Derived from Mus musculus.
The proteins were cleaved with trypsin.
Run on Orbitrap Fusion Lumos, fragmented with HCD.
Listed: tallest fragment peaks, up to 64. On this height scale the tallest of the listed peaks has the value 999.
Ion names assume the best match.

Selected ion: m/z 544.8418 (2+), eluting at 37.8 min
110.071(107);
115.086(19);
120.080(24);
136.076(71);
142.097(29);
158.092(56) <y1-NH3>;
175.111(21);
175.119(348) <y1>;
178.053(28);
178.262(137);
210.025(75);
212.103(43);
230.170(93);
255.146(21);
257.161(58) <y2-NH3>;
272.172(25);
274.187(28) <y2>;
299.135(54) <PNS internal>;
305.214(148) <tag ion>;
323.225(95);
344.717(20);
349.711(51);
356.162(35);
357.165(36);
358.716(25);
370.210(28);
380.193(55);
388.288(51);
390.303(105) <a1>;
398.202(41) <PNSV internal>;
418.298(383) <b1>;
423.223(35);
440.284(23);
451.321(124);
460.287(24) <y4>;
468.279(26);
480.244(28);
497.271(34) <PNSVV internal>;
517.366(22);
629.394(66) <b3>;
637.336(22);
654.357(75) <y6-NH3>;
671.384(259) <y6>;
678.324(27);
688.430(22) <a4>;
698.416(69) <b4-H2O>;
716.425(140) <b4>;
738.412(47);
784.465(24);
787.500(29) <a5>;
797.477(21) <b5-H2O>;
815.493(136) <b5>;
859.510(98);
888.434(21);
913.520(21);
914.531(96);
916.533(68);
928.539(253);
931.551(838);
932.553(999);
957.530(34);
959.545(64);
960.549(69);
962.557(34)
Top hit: [TMTpro]-LPNSVVR (probable, 95%)
Modified residues: a TMTpro tag on the N-terminus
Error: +1.5 ppm
Intensity explained: 34%
Protein's organism: Mus musculus
Measured neutral mass: 1087.669 Da